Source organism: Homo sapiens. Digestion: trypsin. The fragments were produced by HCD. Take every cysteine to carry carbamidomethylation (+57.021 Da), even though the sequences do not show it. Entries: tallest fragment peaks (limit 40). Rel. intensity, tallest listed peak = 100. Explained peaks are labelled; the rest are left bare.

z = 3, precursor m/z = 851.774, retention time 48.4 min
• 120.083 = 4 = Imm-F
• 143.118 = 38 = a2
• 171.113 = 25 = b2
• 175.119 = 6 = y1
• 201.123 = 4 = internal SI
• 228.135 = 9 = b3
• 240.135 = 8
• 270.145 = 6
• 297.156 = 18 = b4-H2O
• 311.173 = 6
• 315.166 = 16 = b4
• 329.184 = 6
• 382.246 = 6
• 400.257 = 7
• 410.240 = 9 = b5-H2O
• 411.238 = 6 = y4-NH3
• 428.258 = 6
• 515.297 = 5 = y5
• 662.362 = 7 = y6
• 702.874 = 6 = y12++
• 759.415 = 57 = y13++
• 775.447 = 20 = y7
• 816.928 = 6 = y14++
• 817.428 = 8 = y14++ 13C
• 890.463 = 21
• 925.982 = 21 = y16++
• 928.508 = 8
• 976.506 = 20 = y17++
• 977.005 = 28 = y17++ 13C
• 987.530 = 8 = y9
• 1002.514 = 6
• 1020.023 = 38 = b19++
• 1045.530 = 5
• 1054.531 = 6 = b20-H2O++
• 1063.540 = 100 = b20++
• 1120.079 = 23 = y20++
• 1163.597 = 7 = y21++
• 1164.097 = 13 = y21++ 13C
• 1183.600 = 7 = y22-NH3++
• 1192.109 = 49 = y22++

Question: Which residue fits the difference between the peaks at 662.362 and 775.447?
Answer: The interval measures 113.085 and matches leucine or isoleucine (L/I), residue mass 113.084.

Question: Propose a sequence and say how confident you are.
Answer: AVGSISSTAFDIRFNPDIFSPGVR
Posterior probability: 99%
Not ruled out: none close

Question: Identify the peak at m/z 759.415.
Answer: Identity of m/z 759.415: y13++ - the last 13 residues (IRFNPDIFSPGVR), charge 2+.